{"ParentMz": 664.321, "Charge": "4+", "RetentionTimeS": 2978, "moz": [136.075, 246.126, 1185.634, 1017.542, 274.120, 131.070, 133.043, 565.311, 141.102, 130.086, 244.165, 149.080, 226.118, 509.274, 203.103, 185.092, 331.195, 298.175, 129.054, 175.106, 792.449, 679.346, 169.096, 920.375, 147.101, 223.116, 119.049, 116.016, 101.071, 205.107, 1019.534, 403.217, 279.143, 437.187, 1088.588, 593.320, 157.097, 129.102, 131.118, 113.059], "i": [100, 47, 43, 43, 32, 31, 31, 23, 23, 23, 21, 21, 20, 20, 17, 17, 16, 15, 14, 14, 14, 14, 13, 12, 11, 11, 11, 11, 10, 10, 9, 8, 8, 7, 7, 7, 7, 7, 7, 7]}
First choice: TTLSN(+0.98)GGC(+57.02)QYLC(+57.02)LPAPQINPHSPK
Probability correct: 80%
Alternative assignments: anything else (prob. 20%)
Precursor neutral mass: 2653.255 Da
Peak identities: Q immonium (101.071); y1-H2O (129.102); y1-NH3 (130.086); C(cam) immonium (133.043); Y immonium (136.075); PA-CO internal (141.102); y3-H2O²⁺ (157.097); PA internal (169.096); a2 (175.106); b2-H2O (185.092); b2 (203.103); y4-NH3²⁺ (226.118); y2 (244.165); LC(+57.02)-CO internal (246.126); LC(+57.02) internal (274.120); b3-H2O (298.175); y3 (331.195); b4 (403.217); YLC(+57.02) internal (437.187); y9²⁺ (509.274); y5 (565.311); y11²⁺ (593.320); y6 (679.346); y7 (792.449); b9 (920.375); y9 (1017.542); y10 (1088.588); y11 (1185.634)

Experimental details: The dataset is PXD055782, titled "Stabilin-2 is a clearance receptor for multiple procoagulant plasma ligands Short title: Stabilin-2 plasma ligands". In terms of species, the sample is from Homo sapiens. Sample conditions: material: cultured cells incubated with human plasma; treatment: human plasma and biotin (TurboID proximity labeling); extract: streptavidin pull-down of biotinylated proteins. The peptides come from proteins digested with trypsin. How were the spectra acquired? On Q Exactive, using HCD.